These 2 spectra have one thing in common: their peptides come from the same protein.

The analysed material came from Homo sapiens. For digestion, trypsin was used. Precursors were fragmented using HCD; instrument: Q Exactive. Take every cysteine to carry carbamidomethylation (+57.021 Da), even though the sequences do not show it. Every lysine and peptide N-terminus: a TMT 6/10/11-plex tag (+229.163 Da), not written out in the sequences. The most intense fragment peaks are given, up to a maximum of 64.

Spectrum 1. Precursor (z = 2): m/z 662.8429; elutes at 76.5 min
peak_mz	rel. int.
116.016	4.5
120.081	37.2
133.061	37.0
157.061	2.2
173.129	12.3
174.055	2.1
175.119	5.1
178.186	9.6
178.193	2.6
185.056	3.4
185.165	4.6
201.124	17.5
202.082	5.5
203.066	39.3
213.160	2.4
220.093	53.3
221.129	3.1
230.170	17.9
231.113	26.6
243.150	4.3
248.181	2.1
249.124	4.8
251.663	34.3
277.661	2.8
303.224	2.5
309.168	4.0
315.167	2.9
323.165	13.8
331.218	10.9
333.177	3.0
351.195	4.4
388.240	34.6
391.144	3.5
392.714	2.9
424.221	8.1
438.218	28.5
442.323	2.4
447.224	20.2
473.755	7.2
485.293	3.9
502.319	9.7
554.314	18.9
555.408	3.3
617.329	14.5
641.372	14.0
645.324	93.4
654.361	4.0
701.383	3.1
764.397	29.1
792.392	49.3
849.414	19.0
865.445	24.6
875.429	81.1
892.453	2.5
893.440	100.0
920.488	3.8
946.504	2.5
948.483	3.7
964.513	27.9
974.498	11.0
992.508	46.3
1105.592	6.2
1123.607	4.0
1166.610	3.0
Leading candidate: TGPCFTVISN 99%
Peaks accounted for: 120.081 = immonium F, 133.061 = y1, 173.129 = internal TV-CO, 185.165 = internal VI-CO, 201.124 = internal TV, 202.082 = y2-H2O, 203.066 = y2-NH3, 213.160 = internal VI, 220.093 = y2, 221.129 = internal FT-CO, 230.170 = whole tag, 231.113 = internal FT-H2O, 249.124 = internal FT, 303.224 = a1, 315.167 = y3-H2O, 331.218 = b1, 333.177 = y3, 388.240 = b2, 485.293 = b3, 617.329 = a4, 645.324 = b4, 764.397 = a5, 792.392 = b5, 865.445 = a6, 875.429 = b6-H2O, 893.440 = b6, 964.513 = a7, 974.498 = b7-H2O, 992.508 = b7, 1105.592 = b8

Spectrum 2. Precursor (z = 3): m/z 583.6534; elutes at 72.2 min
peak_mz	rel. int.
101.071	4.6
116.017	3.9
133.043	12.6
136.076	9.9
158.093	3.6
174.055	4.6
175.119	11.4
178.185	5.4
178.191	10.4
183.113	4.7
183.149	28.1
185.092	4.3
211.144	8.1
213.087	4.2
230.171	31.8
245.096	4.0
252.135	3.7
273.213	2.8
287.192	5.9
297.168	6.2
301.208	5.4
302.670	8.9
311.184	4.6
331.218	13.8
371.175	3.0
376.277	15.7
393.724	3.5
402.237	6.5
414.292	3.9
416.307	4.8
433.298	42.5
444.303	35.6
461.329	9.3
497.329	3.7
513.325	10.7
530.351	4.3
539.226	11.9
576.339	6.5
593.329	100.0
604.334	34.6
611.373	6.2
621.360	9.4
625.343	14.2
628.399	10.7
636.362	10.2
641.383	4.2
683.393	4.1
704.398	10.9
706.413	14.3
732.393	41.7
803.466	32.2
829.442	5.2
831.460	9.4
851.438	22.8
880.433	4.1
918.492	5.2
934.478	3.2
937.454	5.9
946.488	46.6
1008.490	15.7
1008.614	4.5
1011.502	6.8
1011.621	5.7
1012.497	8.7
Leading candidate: TLCQVDPICGK 99%
Peaks accounted for: 101.071 = immonium Q, 133.043 = immonium C(cam), 183.149 = internal PI-CO, 185.092 = internal DP-CO, 211.144 = internal PI, 213.087 = internal DP, 230.171 = whole tag, 297.168 = y3++, 331.218 = b1, 371.175 = internal PIC, 376.277 = y1, 393.724 = y5-NH3++, 402.237 = y5++, 416.307 = a2, 433.298 = y2, 444.303 = b2, 576.339 = a3, 593.329 = y3, 604.334 = b3, 704.398 = a4, 706.413 = y4, 732.393 = b4, 803.466 = y5, 831.460 = b5, 918.492 = y6, 946.488 = b6

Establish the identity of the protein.
Fibrillin-1 (FBN1, P35555).